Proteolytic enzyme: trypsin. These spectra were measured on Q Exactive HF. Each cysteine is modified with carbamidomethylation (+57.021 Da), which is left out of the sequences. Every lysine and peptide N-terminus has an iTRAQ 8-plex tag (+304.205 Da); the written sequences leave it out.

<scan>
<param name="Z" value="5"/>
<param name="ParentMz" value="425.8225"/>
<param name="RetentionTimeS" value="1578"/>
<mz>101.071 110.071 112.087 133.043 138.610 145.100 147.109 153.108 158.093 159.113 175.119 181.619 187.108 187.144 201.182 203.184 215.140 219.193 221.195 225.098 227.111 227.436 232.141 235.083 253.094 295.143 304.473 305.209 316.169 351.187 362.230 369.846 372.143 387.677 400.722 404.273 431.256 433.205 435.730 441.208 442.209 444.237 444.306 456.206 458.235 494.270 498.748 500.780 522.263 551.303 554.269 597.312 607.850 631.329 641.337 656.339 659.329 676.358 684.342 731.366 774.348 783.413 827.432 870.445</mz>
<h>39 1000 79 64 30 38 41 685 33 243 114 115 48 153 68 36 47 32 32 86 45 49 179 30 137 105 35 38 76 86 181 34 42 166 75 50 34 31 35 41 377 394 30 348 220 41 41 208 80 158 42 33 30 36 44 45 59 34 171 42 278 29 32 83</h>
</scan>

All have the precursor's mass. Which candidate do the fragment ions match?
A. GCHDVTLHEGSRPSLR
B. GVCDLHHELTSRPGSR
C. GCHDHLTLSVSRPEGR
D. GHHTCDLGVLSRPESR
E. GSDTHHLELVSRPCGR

Option C, GCHDHLTLSVSRPEGR. Matching b and y ions: 6 for A, 2 for B, 16 for C, 4 for D and 4 for E.

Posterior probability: 99%
Fragment annotation: 110.07: Imm-H | 112.09: Imm-R-NH3 | 133.04: Imm-C(cam) | 158.09: y1-NH3 | 159.11: internal SV-CO | 175.12: y1 | 187.11: internal SV | 187.14: internal LT-CO | 215.14: internal LT | 225.10: internal HD-CO | 232.14: y2 | 253.09: internal HD | 304.47: b5+++ | 305.21: tag ion | 351.19: y6++ | 362.23: b1 | 387.68: b4++ | 400.72: y7++ | 435.73: y8-NH3++ | 441.21: y4-NH3 | 444.24: y8++ | 456.21: b5++ | 458.24: y4 | 494.27: a2 | 500.78: y9++ | 522.26: b2 | 551.30: y10++ | 554.27: b7-H2O++ | 597.31: y5-NH3 | 607.85: y11++ | 631.33: a3 | 659.33: b3 | 684.34: y6-NH3 | 774.35: b4 | 783.41: y7-NH3 | 870.45: y8-NH3